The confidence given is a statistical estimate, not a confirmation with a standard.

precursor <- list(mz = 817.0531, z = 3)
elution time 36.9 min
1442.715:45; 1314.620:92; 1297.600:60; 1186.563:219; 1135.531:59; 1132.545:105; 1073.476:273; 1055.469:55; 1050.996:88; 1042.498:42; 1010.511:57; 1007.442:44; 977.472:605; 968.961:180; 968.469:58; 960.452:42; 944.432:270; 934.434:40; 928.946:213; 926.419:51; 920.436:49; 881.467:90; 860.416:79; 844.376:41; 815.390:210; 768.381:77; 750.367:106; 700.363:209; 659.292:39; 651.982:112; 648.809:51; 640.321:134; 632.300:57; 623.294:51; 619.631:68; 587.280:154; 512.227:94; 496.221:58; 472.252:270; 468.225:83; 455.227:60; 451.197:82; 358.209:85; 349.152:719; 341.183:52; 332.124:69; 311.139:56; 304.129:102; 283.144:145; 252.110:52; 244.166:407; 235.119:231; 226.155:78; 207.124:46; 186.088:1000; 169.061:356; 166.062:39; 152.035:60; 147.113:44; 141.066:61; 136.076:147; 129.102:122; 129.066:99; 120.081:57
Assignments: [(147.113, "y1"), (244.166, "y2"), (358.209, "y3"), (472.252, "y4"), (587.280, "y5"), (700.363, "y6"), (815.390, "y7"), (944.432, "y8"), (1073.476, "y9"), (1186.563, "y10"), (1314.620, "y11"), (1442.715, "y12"), (860.416, "y14(2+)"), (928.946, "y15(2+)"), (977.472, "y16(2+)"), (1050.996, "y17(2+)"), (1132.545, "y18(2+)"), (186.088, "b2"), (349.152, "b3"), (496.221, "b4"), (844.376, "b7"), (1007.442, "b8"), (1135.531, "b9"), (632.300, "b10(2+)"), (129.102, "y1-H2O"), (226.155, "y2-H2O"), (341.183, "y3-NH3"), (455.227, "y4-NH3"), (926.419, "y8-H2O"), (1055.469, "y9-H2O"), (1297.600, "y11-NH3"), (648.809, "y11-H2O(2+)"), (920.436, "y15-NH3(2+)"), (968.469, "y16-H2O(2+)"), (968.961, "y16-NH3(2+)"), (1042.498, "y17-NH3(2+)"), (169.061, "b2-NH3"), (332.124, "b3-NH3"), (623.294, "b10-H2O(2+)"), (468.225, "a4"), (207.124, "internal-PH-CO"), (235.119, "internal-PH"), (252.110, "internal-HN"), (283.144, "internal-YF-CO"), (311.139, "internal-YF"), (512.227, "internal-PHNY"), (640.321, "internal-PHNYK"), (768.381, "internal-PHNYKQ"), (120.081, "imm F"), (136.076, "imm Y")]
Proposed peptide: GQYFPHNYKQLEEDLDNNPK
Confidence: secure
Next best: none close
PTMs: none
Calculated mass: 2448.1346 Da
Residues whose order the peaks leave open: G1-Q2

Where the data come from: Sample conditions: run type: standard. MS/MS fragmentation: HCD. These are synthetic peptides, not a digest.